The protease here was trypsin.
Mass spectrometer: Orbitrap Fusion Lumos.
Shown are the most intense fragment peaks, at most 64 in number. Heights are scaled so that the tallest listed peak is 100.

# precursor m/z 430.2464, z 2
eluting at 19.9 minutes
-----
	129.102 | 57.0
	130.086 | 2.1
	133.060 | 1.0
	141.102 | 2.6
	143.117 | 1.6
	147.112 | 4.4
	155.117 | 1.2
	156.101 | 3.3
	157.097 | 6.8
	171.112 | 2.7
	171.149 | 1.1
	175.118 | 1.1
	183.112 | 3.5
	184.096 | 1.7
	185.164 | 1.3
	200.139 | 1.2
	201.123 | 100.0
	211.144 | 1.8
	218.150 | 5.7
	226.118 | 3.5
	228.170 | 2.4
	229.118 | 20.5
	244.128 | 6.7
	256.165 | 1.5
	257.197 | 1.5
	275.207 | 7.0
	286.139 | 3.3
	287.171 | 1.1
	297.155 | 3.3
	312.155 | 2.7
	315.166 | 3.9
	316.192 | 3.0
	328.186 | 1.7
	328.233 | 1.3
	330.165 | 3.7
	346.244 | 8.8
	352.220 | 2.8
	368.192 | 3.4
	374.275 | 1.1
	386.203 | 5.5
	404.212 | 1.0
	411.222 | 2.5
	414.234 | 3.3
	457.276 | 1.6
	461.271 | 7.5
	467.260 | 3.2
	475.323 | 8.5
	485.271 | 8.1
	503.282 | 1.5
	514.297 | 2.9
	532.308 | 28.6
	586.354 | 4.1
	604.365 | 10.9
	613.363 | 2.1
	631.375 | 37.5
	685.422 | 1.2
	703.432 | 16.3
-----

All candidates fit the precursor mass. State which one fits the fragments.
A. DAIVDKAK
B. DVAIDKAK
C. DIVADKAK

Which one? C, DIVADKAK.

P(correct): 0.99
Ions assigned: 201.123: a2, 129.102: y1-H2O, 631.375: y6, 532.308: y5, 229.118: b2, 346.244: y3, 461.271: y4, 244.128: internal-DK, 218.150: y2, 386.203: internal-ADKA, 147.112: y1, 315.166: internal-ADK, 414.234: internal-VADK, 286.139: internal-VAD, 316.192: y6 2+, 514.297: y5-H2O, 171.112: internal-VA, 613.363: y6-H2O, 130.086: y1-NH3, 328.186: b3, 143.117: internal-VA-CO, 328.233: y3-H2O, 200.139: y2-H2O
Further peaks fit a co-eluting peptide: GVVETVKK (2+, m/z 430.26): 157.097: b2, 256.165: b3, 275.207: y2, 374.275: y3, 475.323: y4, 604.365: y5, 703.432: y6